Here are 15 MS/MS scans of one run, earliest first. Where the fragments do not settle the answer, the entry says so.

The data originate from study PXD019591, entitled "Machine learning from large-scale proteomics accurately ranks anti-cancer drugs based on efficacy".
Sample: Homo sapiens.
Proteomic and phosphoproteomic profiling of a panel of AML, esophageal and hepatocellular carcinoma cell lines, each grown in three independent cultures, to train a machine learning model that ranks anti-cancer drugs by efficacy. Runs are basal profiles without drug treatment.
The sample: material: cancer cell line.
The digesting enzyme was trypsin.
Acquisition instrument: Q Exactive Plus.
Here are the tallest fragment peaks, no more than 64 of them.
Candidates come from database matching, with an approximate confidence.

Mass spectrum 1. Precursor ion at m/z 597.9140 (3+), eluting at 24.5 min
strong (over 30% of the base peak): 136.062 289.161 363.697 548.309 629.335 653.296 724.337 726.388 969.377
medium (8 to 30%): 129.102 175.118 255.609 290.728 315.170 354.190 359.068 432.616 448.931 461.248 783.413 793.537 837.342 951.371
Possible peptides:
#1 HS[Phospho]STGDSADAGPPAAGSAR (confidence 35%)
#2 HSSTGDS[Phospho]ADAGPPAAGSAR (confidence 25%)
#3 HSS[Phospho]TGDSADAGPPAAGSAR (confidence 20%)
#4 HSST[Phospho]GDSADAGPPAAGSAR (confidence 10%)
Same sequence; the site is what is uncertain.
Protein match: Capping protein-inhibiting regulator of actin dynamics (CRACD, Q6ZU35)
Fragment matches for the leading candidate: 175.118 (y1), 461.248 (y5), 629.335 (y7), 315.170 (y7++), 726.388 (y8), 363.697 (y8++), 783.413 (y9)

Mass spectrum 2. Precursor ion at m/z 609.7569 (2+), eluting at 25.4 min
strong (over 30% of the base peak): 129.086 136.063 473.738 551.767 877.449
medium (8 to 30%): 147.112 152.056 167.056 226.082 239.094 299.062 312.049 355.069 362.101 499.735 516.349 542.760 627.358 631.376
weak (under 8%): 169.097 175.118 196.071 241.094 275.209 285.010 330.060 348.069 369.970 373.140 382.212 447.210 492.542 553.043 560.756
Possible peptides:
#1 SSS[Phospho]DMDLQKK (confidence 75%)
#2 S[Phospho]SSDMDLQKK (confidence 20%)
Same sequence; the site is what is uncertain.
Protein match: SH3 domain-containing protein 19 (SH3D19, Q5HYK7)
Fragment matches for the leading candidate: 147.112 (y1), 275.209 (y2), 516.349 (y4), 631.376 (y5), 877.449 (y7), 473.738 (y8-H3PO4++), 362.101 (internal DMD)

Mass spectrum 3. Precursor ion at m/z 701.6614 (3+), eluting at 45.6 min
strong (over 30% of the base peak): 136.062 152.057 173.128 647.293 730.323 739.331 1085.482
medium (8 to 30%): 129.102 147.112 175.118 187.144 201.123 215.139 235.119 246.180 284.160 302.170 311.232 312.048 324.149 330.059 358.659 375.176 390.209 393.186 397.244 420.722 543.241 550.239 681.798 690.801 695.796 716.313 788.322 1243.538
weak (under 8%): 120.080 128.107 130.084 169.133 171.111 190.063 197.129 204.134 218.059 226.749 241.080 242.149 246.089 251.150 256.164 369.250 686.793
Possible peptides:
#1 SLTLLPHGTPNSAS[Phospho]PC[Carbamidomethyl]SQR (confidence 99%)
Modifications: phosphorylation on S14 and carbamidomethylation on C16
Explained intensity: 64%
Protein match: Oxysterol-binding protein-related protein 10 (OSBPL10, Q9BXB5)
Stretches of unproven order: S1-L2, P6-S14, S17-Q18
Fragment matches: 175.118 (y1), 390.209 (y3), 550.239 (y4), 647.293 (y5), 324.149 (y5++), 788.322 (y14++), 201.123 (b2), 302.170 (b3), 716.313 (y6-H3PO4), 358.659 (y6-H3PO4++), 1085.482 (y10-H3PO4), 543.241 (y10-H3PO4++), 1243.538 (y12-H3PO4), 690.801 (y13-H3PO4++), 739.331 (y14-H3PO4++), 284.160 (b3-H2O), 397.244 (b4-H2O), 173.128 (a2), 187.144 (internal LT-CO), 197.129 (internal LT-H2O), 215.139 (internal LT), 235.119 (internal PH), 393.186 (internal PHGT)

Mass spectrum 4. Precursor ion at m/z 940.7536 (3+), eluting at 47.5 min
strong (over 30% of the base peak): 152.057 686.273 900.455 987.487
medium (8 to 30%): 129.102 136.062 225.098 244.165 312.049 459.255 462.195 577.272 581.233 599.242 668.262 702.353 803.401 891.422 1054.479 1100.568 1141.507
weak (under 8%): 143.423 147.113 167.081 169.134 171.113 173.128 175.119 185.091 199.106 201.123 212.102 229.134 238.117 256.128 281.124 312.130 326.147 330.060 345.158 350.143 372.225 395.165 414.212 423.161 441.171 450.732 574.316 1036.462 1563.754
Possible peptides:
#1 SHSESASPSALSSS[Phospho]PNNLSPTGWSQPK (confidence 85%)
#2 SHSESASPSALSS[Phospho]SPNNLSPTGWSQPK (confidence 10%)
Same sequence; the site is what is uncertain.
Modifications: phosphorylation on S14
Explained intensity: 81%
Protein match: RAF proto-oncogene serine/threonine-protein kinase (RAF1, P04049)
Stretches of unproven order: S1-H2, S5-A6, P8-L11, S13-N17, G22-W23
Fragment matches for the leading candidate: 147.113 (y1), 244.165 (y2), 372.225 (y3), 459.255 (y4), 702.353 (y6), 803.401 (y7), 900.455 (y8), 450.732 (y8++), 987.487 (y9), 1100.568 (y10), 225.098 (b2), 312.130 (b3), 441.171 (b4), 599.242 (b6), 686.273 (b7), 1054.479 (b11), 1141.507 (b12), 129.102 (y1-H2O), 423.161 (b4-H2O), 581.233 (b6-H2O), 668.262 (b7-H2O), 462.195 (b10-H2O++), 1036.462 (b11-H2O), 167.081 (internal SP-H2O), 171.113 (internal PT-CO), 173.128 (internal LS-CO), 185.091 (internal SP), 199.106 (internal PT), 201.123 (internal LS), 212.102 (internal PN), 238.117 (internal ASP-H2O), 256.128 (internal ASP), 326.147 (internal PNN)

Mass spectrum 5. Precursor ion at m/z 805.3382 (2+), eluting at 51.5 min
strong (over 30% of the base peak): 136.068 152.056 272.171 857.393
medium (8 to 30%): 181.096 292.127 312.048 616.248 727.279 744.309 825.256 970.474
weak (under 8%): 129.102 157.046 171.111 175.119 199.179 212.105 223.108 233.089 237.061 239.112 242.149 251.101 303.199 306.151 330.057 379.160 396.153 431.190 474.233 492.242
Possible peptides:
#1 YSYQLLQC[Carbamidomethyl]DS[Phospho]PR (confidence 95%)
Modifications: carbamidomethylation on C8 and phosphorylation on S10
Explained intensity: 41%
Protein match: Histone-lysine N-methyltransferase SETD5 (SETD5, Q9C0A6)
Stretches of unproven order: Y1-S2, Y3-S10
Fragment matches: 175.119 (y1), 272.171 (y2), 251.101 (b2), 616.248 (y5-H3PO4), 744.309 (y6-H3PO4), 825.256 (y6-NH3), 857.393 (y7-H3PO4), 970.474 (y8-H3PO4), 233.089 (b2-H2O), 396.153 (b3-H2O), 223.108 (a2), 379.160 (internal SYQ), 492.242 (internal SYQL)

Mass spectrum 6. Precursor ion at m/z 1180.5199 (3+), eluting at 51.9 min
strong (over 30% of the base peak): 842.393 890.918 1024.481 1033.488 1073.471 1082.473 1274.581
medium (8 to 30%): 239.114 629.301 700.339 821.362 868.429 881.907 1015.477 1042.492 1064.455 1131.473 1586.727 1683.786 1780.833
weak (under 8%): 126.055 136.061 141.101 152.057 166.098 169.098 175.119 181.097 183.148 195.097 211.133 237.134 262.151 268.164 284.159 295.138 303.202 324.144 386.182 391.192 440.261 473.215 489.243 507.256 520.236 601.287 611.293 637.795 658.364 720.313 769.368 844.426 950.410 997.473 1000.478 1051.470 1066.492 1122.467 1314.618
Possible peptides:
#1 APVS[Phospho]STESVIQSNT[Phospho]PTPPPSQPLNETAEEESR (confidence 25%)
#2 APVSS[Phospho]TESVIQSNT[Phospho]PTPPPSQPLNETAEEESR (confidence 20%)
#3 APVSSTES[Phospho]VIQSNT[Phospho]PTPPPSQPLNETAEEESR (confidence 10%)
#4 APVS[Phospho]STESVIQSNTPT[Phospho]PPPSQPLNETAEEESR (confidence 5%)
Same sequence; the site is what is uncertain.
Fragment matches for the leading candidate: 175.119 (y1), 262.151 (y2), 391.192 (y3), 520.236 (y4), 720.313 (y6), 821.362 (y7), 950.410 (y8), 1064.455 (y9), 1274.581 (y11), 637.795 (y11++), 1586.727 (y14), 1683.786 (y15), 842.393 (y15++), 1780.833 (y16), 890.918 (y16++), 169.098 (b2), 268.164 (b3), 1051.470 (b10), 881.907 (y16-H2O++), 141.101 (a2), 507.256 (internal PPPSQ)

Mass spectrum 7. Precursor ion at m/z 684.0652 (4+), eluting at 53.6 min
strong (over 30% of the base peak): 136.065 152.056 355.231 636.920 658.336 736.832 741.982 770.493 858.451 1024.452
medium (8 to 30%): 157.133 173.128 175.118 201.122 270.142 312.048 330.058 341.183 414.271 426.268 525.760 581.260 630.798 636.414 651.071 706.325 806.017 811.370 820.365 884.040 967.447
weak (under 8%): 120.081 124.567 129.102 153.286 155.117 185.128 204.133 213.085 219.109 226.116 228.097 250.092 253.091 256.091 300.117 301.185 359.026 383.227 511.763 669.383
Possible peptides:
#1 SLS[Phospho]LSLADSGHLPDVHGFNSYGSHR (confidence 55%)
#2 SLSLS[Phospho]LADSGHLPDVHGFNSYGSHR (confidence 25%)
#3 SLSLSLADS[Phospho]GHLPDVHGFNSYGSHR (confidence 15%)
Same sequence; the site is what is uncertain.
Protein match: Plakophilin-3 (PKP3, Q9Y446)
Fragment matches for the leading candidate: 175.118 (y1), 706.325 (y6), 820.365 (y7), 1024.452 (y9), 581.260 (y10++), 630.798 (y11++), 736.832 (y13++), 201.122 (b2), 270.142 (b3-H3PO4), 383.227 (b4-H3PO4), 525.760 (b11-H3PO4++), 173.128 (a2), 120.081 (imm F)

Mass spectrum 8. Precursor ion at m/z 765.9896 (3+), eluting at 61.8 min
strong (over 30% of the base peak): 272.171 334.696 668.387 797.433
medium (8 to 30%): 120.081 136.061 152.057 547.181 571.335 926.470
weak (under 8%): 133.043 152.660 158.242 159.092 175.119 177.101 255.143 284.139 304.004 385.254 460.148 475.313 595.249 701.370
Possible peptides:
#1 SGSSPSQS[Phospho]PC[Carbamidomethyl]SDLEEPWLPR (confidence 35%)
#2 SGSS[Phospho]PSQSPC[Carbamidomethyl]SDLEEPWLPR (confidence 25%)
#3 SGSSPSQSPC[Carbamidomethyl]S[Phospho]DLEEPWLPR (confidence 5%)
#4 SGSSPS[Phospho]QSPC[Carbamidomethyl]SDLEEPWLPR (confidence 5%)
Same sequence; the site is what is uncertain.
Fragment matches for the leading candidate: 175.119 (y1), 272.171 (y2), 385.254 (y3), 571.335 (y4), 668.387 (y5), 334.696 (y5++), 797.433 (y6), 926.470 (y7), 255.143 (y2-NH3), 284.139 (internal PW), 460.148 (internal PC[Carbamidomethyl]SD), 133.043 (imm C(cam)), 159.092 (imm W)

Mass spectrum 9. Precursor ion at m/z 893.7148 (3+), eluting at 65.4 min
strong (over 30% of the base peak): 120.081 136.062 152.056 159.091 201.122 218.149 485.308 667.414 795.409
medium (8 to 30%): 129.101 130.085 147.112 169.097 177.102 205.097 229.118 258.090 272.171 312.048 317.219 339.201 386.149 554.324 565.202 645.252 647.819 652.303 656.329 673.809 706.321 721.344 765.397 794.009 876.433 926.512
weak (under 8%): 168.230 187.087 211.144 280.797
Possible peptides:
#1 GFWSDIC[Carbamidomethyl]STDTPC[Carbamidomethyl]QMQLS[Phospho]PAVAK (confidence 90%)
Modifications: carbamidomethylation on C7, carbamidomethylation on C13 and phosphorylation on S18
Explained intensity: 70%
Protein match: Transcription regulator protein BACH1 (BACH1, O14867)
Stretches of unproven order: G1-F2, W3-I6, C7-Q16, P19-A20
Fragment matches: 147.112 (y1), 218.149 (y2), 317.219 (y3), 485.308 (y5), 652.303 (y6), 765.397 (y7), 205.097 (b2), 706.321 (b6), 129.101 (y1-H2O), 130.085 (y1-NH3), 201.122 (y2-NH3), 554.324 (y6-H3PO4), 667.414 (y7-H3PO4), 876.433 (y8-NH3), 926.512 (y9-H3PO4), 656.329 (y12-H3PO4++), 187.087 (b2-H2O), 177.102 (a2), 169.097 (internal PA), 229.118 (internal DI), 258.090 (internal PC[Carbamidomethyl]), 339.201 (internal PAVA), 386.149 (internal PC[Carbamidomethyl]Q), 645.252 (internal PC[Carbamidomethyl]QMQ), 120.081 (imm F), 159.091 (imm W)

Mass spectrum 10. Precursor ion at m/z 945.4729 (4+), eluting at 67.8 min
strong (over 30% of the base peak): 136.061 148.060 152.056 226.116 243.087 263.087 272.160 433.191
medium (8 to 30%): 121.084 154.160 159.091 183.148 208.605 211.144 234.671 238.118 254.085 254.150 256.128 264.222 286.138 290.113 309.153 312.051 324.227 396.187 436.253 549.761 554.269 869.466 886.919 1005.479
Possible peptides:
#1 LSAAPC[Carbamidomethyl]IRPSSS[Phospho]PPTVAPASASLPQPILSNQGILGDE (confidence 30%)
#2 LSAAPC[Carbamidomethyl]IRPSS[Phospho]SPPTVAPASASLPQPILSNQGILGDE (confidence 5%)
#3 LSAAPC[Carbamidomethyl]IRPS[Phospho]SSPPTVAPASASLPQPILSNQGILGDE (confidence 5%)
#4 LSAAPC[Carbamidomethyl]IRPSSSPPTVAPASASLPQPILS[Phospho]NQGILGDE (confidence 5%)
Same sequence; the site is what is uncertain.
Fragment matches for the leading candidate: 148.060 (y1), 263.087 (y2), 433.191 (y4), 272.160 (b3), 869.466 (b8), 886.919 (b17++), 254.150 (b3-H2O), 1005.479 (b20-H2O++), 238.118 (internal PAS-H2O), 256.128 (internal PAS), 286.138 (internal LGD), 324.227 (internal PIL), 436.253 (internal LPQP)

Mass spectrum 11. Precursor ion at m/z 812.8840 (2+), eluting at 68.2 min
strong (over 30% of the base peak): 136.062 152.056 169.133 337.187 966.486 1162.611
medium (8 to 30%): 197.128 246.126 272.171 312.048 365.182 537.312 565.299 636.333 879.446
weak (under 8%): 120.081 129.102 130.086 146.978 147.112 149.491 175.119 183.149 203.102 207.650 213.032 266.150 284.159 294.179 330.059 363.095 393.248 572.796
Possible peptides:
#1 [Gln->pyro-Glu]-QAS[Phospho]LPVSGSVAGDFVK (confidence 90%)
Modifications: cyclisation to pyroglutamate on the N-terminus and phosphorylation on S3
Explained intensity: 43%
Protein match: Serine/threonine-protein kinase WNK2 (WNK2, Q9Y3S1)
Stretches of unproven order: Q1-L4, P5-V6, G8-V10, G12-D13, F14-V15
Fragment matches: 147.112 (y1), 393.248 (y3), 565.299 (y5), 636.333 (y6), 879.446 (y9), 966.486 (y10), 1162.611 (y12), 129.102 (y1-H2O), 130.086 (y1-NH3), 572.796 (y12-H2O++), 365.182 (b4-H3PO4), 266.150 (internal PVS-H2O), 284.159 (internal PVS), 120.081 (imm F)

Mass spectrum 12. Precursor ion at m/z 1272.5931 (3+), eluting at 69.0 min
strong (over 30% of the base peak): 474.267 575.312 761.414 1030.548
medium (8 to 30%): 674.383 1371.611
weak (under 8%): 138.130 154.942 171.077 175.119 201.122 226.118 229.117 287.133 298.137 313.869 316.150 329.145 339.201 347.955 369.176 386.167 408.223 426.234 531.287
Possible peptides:
#1 DISAQEGASPASLMAMGTTSPQLSLSSS[Phospho]PTASVTPTTR (confidence 45%)
#2 DISAQEGASPASLMAMGTTSPQLSLSS[Phospho]SPTASVTPTTR (confidence 5%)
#3 DISAQEGASPASLMAMGTTSPQLSLS[Phospho]SSPTASVTPTTR (confidence 5%)
Same sequence; the site is what is uncertain.
Fragment matches for the leading candidate: 175.119 (y1), 474.267 (y4), 575.312 (y5), 674.383 (y6), 761.414 (y7), 1030.548 (y10), 1371.611 (y13), 229.117 (b2), 316.150 (b3), 298.137 (b3-H2O), 369.176 (b4-H2O), 201.122 (a2), 226.118 (internal PQ), 287.133 (internal SAQ), 329.145 (internal AQE), 339.201 (internal PQL), 386.167 (internal AQEG), 426.234 (internal SPQL)

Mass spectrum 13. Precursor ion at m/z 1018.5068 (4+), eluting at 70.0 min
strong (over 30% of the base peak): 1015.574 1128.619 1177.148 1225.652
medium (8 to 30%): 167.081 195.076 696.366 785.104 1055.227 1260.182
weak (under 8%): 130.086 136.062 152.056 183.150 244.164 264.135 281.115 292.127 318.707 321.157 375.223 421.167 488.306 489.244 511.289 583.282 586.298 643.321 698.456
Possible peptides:
#1 GGTLGGGTLGPPS[Phospho]PPGAPS[Phospho]PPEPGGEIELVFRPHPLLVEK (confidence 45%)
#2 GGT[Phospho]LGGGTLGPPSPPGAPS[Phospho]PPEPGGEIELVFRPHPLLVEK (confidence 5%)
Same sequence; the site is what is uncertain.
Fragment matches for the leading candidate: 375.223 (y3), 488.306 (y4), 1015.574 (y18++), 1128.619 (y20++), 1177.148 (y21++), 785.104 (y21+++), 130.086 (y1-NH3), 1260.182 (y23-H3PO4++), 583.282 (b8-H2O), 696.366 (b9-H2O)

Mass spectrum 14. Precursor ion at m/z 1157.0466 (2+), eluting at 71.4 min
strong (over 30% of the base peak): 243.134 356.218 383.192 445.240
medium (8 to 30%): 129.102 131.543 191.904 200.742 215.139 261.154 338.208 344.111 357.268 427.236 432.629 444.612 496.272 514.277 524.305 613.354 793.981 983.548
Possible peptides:
#1 ELLVSALQELESSTSNS[Phospho]PSNK (confidence 55%)
#2 ELLVSALQELESSTS[Phospho]NSPSNK (confidence 10%)
#3 ELLVSALQELES[Phospho]STSNSPSNK (confidence 5%)
#4 ELLVSALQELESS[Phospho]TSNSPSNK (confidence 5%)
Same sequence; the site is what is uncertain.
Protein match: Conserved oligomeric Golgi complex subunit 1 (COG1, Q8WTW3)
Fragment matches for the leading candidate: 261.154 (y2), 445.240 (y4), 243.134 (b2), 356.218 (b3), 613.354 (b6), 983.548 (b9), 129.102 (y1-H2O), 338.208 (b3-H2O), 524.305 (b5-H2O), 215.139 (a2)

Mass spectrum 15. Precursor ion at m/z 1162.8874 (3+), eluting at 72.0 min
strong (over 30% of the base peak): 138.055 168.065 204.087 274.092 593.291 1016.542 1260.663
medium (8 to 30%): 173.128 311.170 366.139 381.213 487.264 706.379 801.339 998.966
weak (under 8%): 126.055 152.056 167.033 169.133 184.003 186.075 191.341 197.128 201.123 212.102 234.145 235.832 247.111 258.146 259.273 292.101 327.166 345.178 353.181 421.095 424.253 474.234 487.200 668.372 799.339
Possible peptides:
#1 SLGSVS[Phospho]PSSSGFSSPHSGSTISIPFPNVLPDFSK (confidence 35%)
#2 SLGSVSPSSSGFSS[Phospho]PHSGSTISIPFPNVLPDFSK (confidence 15%)
#3 SLGSVSPSSSGFSSPHSGSTIS[Phospho]IPFPNVLPDFSK (confidence 10%)
Same sequence; the site is what is uncertain.
Fragment matches for the leading candidate: 234.145 (y2), 381.213 (y3), 593.291 (y5), 706.379 (y6), 1016.542 (y9), 1260.663 (y11), 201.123 (b2), 258.146 (b3), 345.178 (b4), 327.166 (b4-H2O), 173.128 (a2), 212.102 (internal PN), 311.170 (internal PNV), 424.253 (internal PNVL), 668.372 (internal PFPNVL)